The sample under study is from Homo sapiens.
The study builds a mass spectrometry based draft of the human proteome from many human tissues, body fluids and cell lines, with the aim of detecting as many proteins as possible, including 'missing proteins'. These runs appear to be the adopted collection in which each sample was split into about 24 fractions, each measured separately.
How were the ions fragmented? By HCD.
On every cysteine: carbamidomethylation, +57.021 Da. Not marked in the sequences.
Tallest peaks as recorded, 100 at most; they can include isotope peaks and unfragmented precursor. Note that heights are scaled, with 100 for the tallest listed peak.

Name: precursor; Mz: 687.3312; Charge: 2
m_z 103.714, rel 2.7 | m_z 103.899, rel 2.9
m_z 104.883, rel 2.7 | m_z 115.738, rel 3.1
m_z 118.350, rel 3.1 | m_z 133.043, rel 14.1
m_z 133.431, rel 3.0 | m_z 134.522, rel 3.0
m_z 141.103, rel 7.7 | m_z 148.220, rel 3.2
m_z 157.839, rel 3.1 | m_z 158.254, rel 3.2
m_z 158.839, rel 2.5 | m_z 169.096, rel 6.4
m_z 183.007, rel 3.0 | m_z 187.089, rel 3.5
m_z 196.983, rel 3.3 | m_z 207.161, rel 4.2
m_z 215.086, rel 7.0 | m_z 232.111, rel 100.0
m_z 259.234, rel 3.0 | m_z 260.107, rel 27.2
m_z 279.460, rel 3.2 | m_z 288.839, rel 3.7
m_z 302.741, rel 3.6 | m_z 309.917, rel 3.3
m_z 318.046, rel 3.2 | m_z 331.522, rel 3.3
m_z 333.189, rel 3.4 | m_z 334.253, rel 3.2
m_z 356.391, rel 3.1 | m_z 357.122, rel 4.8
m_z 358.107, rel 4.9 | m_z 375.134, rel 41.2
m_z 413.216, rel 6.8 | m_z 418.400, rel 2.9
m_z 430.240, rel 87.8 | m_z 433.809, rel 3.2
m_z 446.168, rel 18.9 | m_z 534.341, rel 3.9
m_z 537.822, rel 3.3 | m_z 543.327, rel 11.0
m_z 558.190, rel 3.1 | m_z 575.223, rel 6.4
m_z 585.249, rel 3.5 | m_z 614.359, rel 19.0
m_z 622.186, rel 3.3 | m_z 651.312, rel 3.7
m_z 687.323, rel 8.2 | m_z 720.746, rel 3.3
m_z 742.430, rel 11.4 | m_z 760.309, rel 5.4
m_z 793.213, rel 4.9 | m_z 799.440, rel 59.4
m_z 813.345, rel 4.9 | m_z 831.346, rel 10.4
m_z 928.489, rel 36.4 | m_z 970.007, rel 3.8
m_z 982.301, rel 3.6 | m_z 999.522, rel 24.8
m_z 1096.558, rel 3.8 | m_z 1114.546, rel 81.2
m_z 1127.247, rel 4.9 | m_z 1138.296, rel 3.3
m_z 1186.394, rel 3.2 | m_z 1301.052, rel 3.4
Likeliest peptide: CVDAEGQAIPGTR (0.99)
Formula: C55H92N18O21S
Calculated mass: 1372.6405 Da
Precursor mass error: +5.3 ppm
Share of listed intensity explained: 77%
Bond coverage: 9 of 12
Organism: Homo sapiens
Neutral mass: 1372.648 Da
Residues whose order the peaks leave open: C1-V2, G11-R13
What each peak is: 133.043 (a1) | 232.111 (a2) | 260.107 (b2) | 333.189 (y3) | 357.122 (b3-H2O) | 375.134 (b3) | 413.216 (y4-NH3) | 430.240 (y4) | 446.168 (b4) | 543.327 (y5) | 575.223 (b5) | 614.359 (y6) | 742.430 (y7) | 760.309 (b7) | 799.440 (y8) | 831.346 (b8) | 928.489 (y9) | 999.522 (y10) | 1096.558 (y11-H2O) | 1114.546 (y11)